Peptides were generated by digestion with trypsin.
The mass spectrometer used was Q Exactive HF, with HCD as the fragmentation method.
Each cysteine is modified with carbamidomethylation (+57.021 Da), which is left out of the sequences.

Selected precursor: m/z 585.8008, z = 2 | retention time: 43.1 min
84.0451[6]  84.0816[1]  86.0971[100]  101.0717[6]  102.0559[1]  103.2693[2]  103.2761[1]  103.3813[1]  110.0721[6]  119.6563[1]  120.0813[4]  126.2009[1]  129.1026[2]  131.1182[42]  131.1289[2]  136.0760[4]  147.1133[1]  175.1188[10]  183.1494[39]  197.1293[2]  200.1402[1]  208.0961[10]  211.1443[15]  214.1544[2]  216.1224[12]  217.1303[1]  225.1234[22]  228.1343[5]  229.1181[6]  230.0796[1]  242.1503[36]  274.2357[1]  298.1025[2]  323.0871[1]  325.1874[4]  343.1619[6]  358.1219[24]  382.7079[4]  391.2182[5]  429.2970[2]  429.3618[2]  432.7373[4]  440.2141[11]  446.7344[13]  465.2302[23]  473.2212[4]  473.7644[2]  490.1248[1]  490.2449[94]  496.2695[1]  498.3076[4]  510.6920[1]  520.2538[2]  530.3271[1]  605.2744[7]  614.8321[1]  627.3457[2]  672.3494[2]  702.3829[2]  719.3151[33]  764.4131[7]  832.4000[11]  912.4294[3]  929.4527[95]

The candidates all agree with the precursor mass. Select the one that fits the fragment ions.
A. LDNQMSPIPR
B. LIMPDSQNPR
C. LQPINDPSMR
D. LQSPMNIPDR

C: LQPINDPSMR.

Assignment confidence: 99%
Peak labels:
  84.05 immonium Q-NH3
  86.10 immonium L/I
  101.07 immonium Q
  175.12 y1
  183.15 internal PI-CO
  200.14 internal IN-CO
  211.14 internal PI
  214.15 a2
  225.12 b2-NH3
  228.13 internal IN
  230.08 internal ND
  242.15 b2
  325.19 internal PIN
  343.16 internal IND
  440.21 internal PIND
  465.23 y8++
  473.22 y4-NH3
  490.24 y4
  520.25 y9-H2O++
  605.27 y5
  719.32 y6
  832.40 y7
  912.43 y8-NH3
  929.45 y8